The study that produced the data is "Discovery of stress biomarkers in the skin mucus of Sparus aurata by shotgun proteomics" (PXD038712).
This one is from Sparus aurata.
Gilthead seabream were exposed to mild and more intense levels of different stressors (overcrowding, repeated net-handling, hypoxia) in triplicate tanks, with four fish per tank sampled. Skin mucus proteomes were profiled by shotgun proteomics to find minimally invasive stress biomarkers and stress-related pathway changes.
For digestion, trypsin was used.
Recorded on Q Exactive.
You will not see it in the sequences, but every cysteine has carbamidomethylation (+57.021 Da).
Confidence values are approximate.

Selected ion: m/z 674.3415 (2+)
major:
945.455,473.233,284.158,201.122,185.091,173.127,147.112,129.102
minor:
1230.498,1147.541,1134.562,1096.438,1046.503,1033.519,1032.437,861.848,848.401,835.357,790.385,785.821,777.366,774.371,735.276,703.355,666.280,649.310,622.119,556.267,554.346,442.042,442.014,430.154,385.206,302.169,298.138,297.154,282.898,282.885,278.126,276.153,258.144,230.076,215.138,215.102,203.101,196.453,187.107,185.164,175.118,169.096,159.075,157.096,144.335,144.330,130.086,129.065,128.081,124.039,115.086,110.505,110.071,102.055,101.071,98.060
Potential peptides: {"SITTPAQTENSAK": "99%"}
Modifications: none | Chemical formula: C55H94N16O23 | Theoretical neutral mass: 1346.6678 Da | Bond coverage: 7 of 12 | Organism: Sparus aurata | Order not fixed by the main ion series: S1-I2, T8-A12
Fragment ions: [(945.455, "y9"), (173.127, "a2"), (129.102, "y1-H2O"), (473.233, "y9++"), (201.122, "b2"), (185.091, "internal-TT-H2O"), (284.158, "b3-H2O"), (147.112, "y1"), (1147.541, "y11"), (385.206, "b4-H2O"), (130.086, "y1-NH3"), (102.055, "E immonium"), (649.310, "y6"), (302.169, "b3"), (848.401, "y8"), (777.366, "y7"), (1046.503, "y10"), (169.096, "internal-PA"), (101.071, "Q immonium"), (159.075, "internal-SA"), (215.138, "internal-IT"), (297.154, "internal-PAQ"), (203.101, "internal-TT")]